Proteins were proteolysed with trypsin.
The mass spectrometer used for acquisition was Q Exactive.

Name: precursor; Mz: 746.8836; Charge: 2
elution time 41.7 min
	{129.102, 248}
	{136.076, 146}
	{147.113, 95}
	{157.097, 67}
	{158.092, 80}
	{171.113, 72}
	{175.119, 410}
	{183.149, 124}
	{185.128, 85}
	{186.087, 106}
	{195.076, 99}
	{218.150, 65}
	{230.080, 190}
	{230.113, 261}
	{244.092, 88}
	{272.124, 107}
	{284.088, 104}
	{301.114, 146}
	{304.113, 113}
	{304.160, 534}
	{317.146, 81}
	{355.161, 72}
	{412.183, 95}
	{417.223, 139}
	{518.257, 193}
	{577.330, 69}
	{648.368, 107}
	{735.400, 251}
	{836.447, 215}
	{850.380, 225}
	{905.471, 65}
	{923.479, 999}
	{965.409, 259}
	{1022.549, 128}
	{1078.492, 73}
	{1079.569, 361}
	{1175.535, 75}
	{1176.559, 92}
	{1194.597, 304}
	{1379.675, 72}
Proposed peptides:
* IGQN[+0.9840]GVSTSATTSLR [0.99]
PTMs: deamidation on N4
Formula: C60H105N19O25
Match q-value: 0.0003
Residues whose order the peaks leave open: T11-L14
Peak assignments:
	{129.102, 248} internal-GV-CO
	{136.076, 146} none
	{147.113, 95} none
	{157.097, 67} internal-GV
	{158.092, 80} y1-NH3
	{171.113, 72} b2
	{175.119, 410} y1
	{183.149, 124} none
	{185.128, 85} none
	{186.087, 106} internal-GQ
	{195.076, 99} none
	{218.150, 65} none
	{230.080, 190} none
	{230.113, 261} none
	{244.092, 88} internal-QN[+0.9840]
	{272.124, 107} internal-N[+0.9840]GV
	{284.088, 104} none
	{301.114, 146} internal-GQN[+0.9840]
	{304.113, 113} none
	{304.160, 534} none
	{317.146, 81} none
	{355.161, 72} none
	{412.183, 95} none
	{417.223, 139} none
	{518.257, 193} none
	{577.330, 69} y5
	{648.368, 107} y6
	{735.400, 251} y7
	{836.447, 215} y8
	{850.380, 225} none
	{905.471, 65} y9-H2O
	{923.479, 999} y9
	{965.409, 259} none
	{1022.549, 128} y10
	{1078.492, 73} none
	{1079.569, 361} y11
	{1175.535, 75} none
	{1176.559, 92} none
	{1194.597, 304} y12
	{1379.675, 72} y14